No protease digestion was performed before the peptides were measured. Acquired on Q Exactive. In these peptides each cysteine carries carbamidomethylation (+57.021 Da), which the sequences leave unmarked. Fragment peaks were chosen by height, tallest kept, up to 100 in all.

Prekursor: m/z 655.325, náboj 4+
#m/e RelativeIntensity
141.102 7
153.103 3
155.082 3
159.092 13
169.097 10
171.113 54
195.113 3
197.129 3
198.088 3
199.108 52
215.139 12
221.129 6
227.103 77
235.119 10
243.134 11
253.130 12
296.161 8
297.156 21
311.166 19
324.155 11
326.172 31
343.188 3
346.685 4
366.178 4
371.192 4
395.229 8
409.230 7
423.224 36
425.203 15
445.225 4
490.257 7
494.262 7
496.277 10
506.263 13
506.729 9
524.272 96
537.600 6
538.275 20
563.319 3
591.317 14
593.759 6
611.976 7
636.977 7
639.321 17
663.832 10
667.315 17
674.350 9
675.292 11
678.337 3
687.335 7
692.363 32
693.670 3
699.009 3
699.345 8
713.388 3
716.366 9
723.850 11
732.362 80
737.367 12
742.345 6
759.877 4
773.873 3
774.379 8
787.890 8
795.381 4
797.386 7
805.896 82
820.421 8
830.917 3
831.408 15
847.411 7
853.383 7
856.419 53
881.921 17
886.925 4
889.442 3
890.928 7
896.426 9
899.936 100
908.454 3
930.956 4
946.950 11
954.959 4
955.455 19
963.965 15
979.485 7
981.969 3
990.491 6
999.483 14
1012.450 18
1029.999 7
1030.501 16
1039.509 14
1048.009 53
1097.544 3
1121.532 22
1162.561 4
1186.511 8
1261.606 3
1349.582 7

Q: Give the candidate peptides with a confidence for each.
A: TPPEVPAQSTFWRPQTQEERPH - very strong, 98%

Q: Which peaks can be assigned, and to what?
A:
141.10	internal PA-CO
159.09	imm W
169.10	internal PA
171.11	a2
195.11	internal PP
197.13	internal VP
199.11	b2
227.10	internal PE
235.12	y2-H2O
253.13	y2
296.16	b3
297.16	internal PAQ
324.16	internal PPE
326.17	internal PEV
343.19	internal WR
409.23	y3
423.22	internal PPEV
425.20	b4
490.26	internal FWR
494.26	internal PEVPA
496.28	a5
506.26	b5-H2O
524.27	b5
537.60	y12+++
538.28	y4
591.32	internal PPEVPA
639.32	y10++
667.32	y5
674.35	b7-H2O
692.36	b7
699.01	y17+++
699.35	y17+++ 13C
723.85	y11-NH3++
732.36	y11++
795.38	y6
797.39	y12-NH3++
805.90	y12++
820.42	b8
847.41	y13-H2O++
856.42	y13++
889.44	b9-H2O
890.93	y14-H2O++
896.43	y7
899.94	y14++
954.96	y15-H2O++
955.46	y15-NH3++
963.97	y15++
990.49	b10-H2O
999.48	y16++
1048.01	y17++
1097.54	y18++
1121.53	y9

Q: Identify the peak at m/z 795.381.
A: m/z 795.381 represents y6, namely the last 6 residues (QEERPH), charge 1+.

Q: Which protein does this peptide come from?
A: Transmembrane protein C16orf54 homolog (Q8C708, Mus musculus), residues 142 to 163.

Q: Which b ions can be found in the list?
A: b2, b3, b4, b5, b7 and b8.

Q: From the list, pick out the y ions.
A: y2, y3, y4, y5, y6, y7, y9, y10, y11, y12, y13, y14, y15, y16, y17 and y18.